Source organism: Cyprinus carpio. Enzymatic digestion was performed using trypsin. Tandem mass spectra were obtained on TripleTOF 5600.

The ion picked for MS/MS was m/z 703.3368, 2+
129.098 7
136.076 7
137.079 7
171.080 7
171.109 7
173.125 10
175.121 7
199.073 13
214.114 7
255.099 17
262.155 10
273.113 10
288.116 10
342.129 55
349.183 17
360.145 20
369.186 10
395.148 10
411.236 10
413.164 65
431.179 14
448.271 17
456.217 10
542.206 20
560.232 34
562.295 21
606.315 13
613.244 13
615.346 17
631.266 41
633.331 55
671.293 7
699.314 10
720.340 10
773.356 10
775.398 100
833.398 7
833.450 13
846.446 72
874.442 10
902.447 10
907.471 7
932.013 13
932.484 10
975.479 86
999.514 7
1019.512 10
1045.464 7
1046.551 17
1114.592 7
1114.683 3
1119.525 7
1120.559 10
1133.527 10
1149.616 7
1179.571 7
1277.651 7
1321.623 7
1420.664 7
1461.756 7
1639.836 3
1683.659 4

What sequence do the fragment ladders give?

Precursor m/z = 703.3368, charge = 2+, neutral mass = 1404.659 Da.

Start at 19.018 (water plus a proton) and follow the y series from the C-terminus:
y1 175.121: +156.103 = R
y2 262.155: +87.034 = S
y3 349.183: +87.028 = S
y5 562.295: +213.112 = a gap (could be G + R, or N + V, in either order)
y6 633.331: +71.036 = A
y8 775.398: +142.067 = perhaps A + A
y9 846.446: +71.048 = A
y10 975.479: +129.033 = E
From the last y ion up to MH+: 430.19 = an unread stretch

From the N-terminus, the b series, with one proton (1.007) as its origin:
b ion 273.113: +272.106 = an unread stretch
b ion 360.145: +87.032 = S
b ion 431.179: +71.034 = A
b ion 631.266: +200.087 = a gap (could be A + E, in either order)

Partial sequence: {272.106}SAEA{142.067}A{213.112}SSR.

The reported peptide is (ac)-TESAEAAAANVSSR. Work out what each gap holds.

The gap of 272.106 is (ac)-TE, calculated 272.101.
The gap of 142.067 is AA, calculated 142.074.
The gap of 213.112 is NV, calculated 213.111.
Calculated mass 1404.648 Da; observed 1404.659 Da.

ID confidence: strong
Peak identities: 775.40: y8; 975.48: y10; 846.45: y9; 413.16: b4-H2O; 633.33: y6; 342.13: b3-H2O; 631.27: b6; 562.30: y5; 360.15: b3; 542.21: b5-H2O; 349.18: y3; 255.10: b2-H2O; 431.18: b4; 613.24: b6-H2O; 262.16: y2; 273.11: b2; 175.12: y1